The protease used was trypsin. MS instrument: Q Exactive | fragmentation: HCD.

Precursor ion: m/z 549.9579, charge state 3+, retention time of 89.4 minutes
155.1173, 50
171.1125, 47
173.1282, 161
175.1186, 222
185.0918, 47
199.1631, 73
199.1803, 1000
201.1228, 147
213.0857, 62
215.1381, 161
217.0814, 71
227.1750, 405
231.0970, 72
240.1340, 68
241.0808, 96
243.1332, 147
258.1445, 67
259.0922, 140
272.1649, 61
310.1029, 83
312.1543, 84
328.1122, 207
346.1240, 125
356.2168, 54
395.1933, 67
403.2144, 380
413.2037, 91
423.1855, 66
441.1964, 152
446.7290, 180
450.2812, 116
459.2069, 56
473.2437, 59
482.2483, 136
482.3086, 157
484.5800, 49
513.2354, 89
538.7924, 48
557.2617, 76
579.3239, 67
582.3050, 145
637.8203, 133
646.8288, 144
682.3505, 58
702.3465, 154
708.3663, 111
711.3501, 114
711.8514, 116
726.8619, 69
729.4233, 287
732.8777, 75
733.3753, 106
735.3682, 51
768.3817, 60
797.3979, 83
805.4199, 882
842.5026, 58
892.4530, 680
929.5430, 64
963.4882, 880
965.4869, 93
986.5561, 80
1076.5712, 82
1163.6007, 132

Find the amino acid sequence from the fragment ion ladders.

The 3+ precursor ion, m/z 549.9579, has neutral mass 1646.852 Da.

From a start of water plus a proton (19.018), the y ions read from the C-terminal end:
y1 175.1186: +156.1008 = R
y3 450.2812: +275.1626 = perhaps F + K (order unknown)
y4 579.3239: +129.0427 = E
y5 708.3663: +129.0424 = E
y6 805.4199: +97.0536 = P
y7 892.4530: +87.0331 = S
y8 963.4882: +71.0352 = A
y9 1076.5712: +113.0830 = L/I
y10 1163.6007: +87.0295 = S
Intact peptide (MH+) less the final y ion: 484.26 = a gap (residues unknown)

b series, N-terminal end first, starting from the mass of a proton (1.007):
b2 227.1750: +226.1677 = maybe L/I + L/I
b3 356.2168: +129.0418 = E

Given the precursor mass, the b ion at 356.2168 and the y ion at 1163.6007 break bonds that are 129.05 apart: E

So far the sequence reads (226.1677 Da)EESLASPEE(275.1626 Da)R, with masses in place of the unread parts. Leu and Ile weigh the same, so both are written L.

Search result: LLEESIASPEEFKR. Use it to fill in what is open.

226.1677 Da is LL, whose residues add up to 226.168.
275.1626 Da is FK, whose residues add up to 275.163.
The peptide's calculated mass is 1646.852 Da.

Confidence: 0.99
Labelled peaks: 173.1282 (internal-SI-CO) | 175.1186 (y1) | 185.0918 (internal-SP) | 199.1803 (a2) | 201.1228 (internal-SI) | 215.1381 (internal-LE-CO) | 217.0814 (internal-ES) | 227.1750 (b2) | 231.0970 (internal-EE-CO) | 241.0808 (internal-EE-H2O) | 243.1332 (internal-LE) | 259.0922 (internal-EE) | 328.1122 (internal-EES-H2O) | 346.1240 (internal-EES) | 356.2168 (b3) | 403.2144 (y6++) | 446.7290 (y7++) | 450.2812 (y3) | 459.2069 (internal-LEES) | 473.2437 (y8-H2O++) | 482.2483 (y8++) | 538.7924 (y9++) | 579.3239 (y4) | 582.3050 (y10++) | 637.8203 (y11-H2O++) | 646.8288 (y11++) | 702.3465 (y12-H2O++) | 708.3663 (y5) | 711.3501 (y12++) | 711.8514 (y12++ isotope) | 805.4199 (y6) | 892.4530 (y7) | 963.4882 (y8) | 1076.5712 (y9) | 1163.6007 (y10)